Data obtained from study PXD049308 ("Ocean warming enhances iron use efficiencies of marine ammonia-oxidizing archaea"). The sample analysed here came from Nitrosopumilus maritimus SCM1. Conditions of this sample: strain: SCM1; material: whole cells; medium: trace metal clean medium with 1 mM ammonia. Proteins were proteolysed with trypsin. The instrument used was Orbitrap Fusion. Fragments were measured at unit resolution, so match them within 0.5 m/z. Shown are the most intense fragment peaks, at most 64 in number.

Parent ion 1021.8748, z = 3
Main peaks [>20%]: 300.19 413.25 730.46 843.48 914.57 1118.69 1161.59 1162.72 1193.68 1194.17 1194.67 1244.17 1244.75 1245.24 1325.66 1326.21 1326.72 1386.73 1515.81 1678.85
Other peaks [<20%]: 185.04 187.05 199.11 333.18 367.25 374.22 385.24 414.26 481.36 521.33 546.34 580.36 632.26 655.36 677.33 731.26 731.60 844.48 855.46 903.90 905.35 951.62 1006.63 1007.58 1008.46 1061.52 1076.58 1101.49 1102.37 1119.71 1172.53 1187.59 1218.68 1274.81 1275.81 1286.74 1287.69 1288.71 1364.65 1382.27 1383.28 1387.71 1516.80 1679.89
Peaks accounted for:
546.34	y5
730.46	y7
843.48	y8
914.57	y9
1061.52	y10
1118.69	y11
1274.81	y13
905.35	y18^2
187.05	b2
300.19	b3
855.46	b9
951.62	b10-17
655.36	a7
731.26	y7 iso1
844.48	y8 iso1
1119.71	y11 iso1
1275.81	y13 iso1
Call: GEIVGINTAIQSATGEFTGVGFAIPSQTVAK 90%
PTMs: none; Formula: C136H219N35O45; Error: +3.3 ppm; Matched intensity: 32%; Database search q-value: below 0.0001; Organism: Nitrosopumilus maritimus